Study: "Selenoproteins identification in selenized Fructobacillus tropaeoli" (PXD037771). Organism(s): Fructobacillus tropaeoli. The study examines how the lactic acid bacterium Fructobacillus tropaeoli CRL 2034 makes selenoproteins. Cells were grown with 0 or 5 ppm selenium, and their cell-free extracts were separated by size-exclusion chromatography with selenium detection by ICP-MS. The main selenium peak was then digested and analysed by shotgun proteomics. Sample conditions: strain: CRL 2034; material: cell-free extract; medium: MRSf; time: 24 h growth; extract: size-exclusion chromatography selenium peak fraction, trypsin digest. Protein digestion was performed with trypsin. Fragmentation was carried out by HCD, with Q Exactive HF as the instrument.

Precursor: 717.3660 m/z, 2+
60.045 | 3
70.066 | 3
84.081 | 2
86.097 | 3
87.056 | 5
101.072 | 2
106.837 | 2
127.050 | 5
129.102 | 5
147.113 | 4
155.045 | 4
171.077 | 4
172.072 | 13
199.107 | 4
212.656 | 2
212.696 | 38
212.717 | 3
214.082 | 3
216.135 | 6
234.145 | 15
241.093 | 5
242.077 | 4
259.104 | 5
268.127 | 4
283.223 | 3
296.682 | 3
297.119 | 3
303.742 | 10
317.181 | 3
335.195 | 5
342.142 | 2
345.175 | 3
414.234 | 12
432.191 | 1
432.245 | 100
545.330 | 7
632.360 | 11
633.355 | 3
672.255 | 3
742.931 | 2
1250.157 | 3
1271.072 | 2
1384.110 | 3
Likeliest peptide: GNSTSNQISIPTSK (confidence 0.99)
Mods: none; Chemical formula: C58H100N18O24; Precursor error: +1.2 ppm; Precursor neutral mass: 1432.717 Da
Labelled peaks: [(60.045, "imm S"), (70.066, "imm P"), (84.081, "imm K-NH3"), (86.097, "imm L/I"), (87.056, "imm N"), (101.072, "imm Q"), (129.102, "y1-H2O"), (147.113, "y1"), (155.045, "b2-NH3"), (172.072, "b2"), (199.107, "int PT"), (216.135, "y2-H2O"), (234.145, "y2"), (241.093, "b3-H2O"), (242.077, "b3-NH3"), (259.104, "b3"), (317.181, "y3-H2O"), (335.195, "y3"), (342.142, "b4-H2O"), (414.234, "y4-H2O"), (432.245, "y4"), (545.330, "y5"), (632.360, "y6"), (672.255, "b7-NH3")]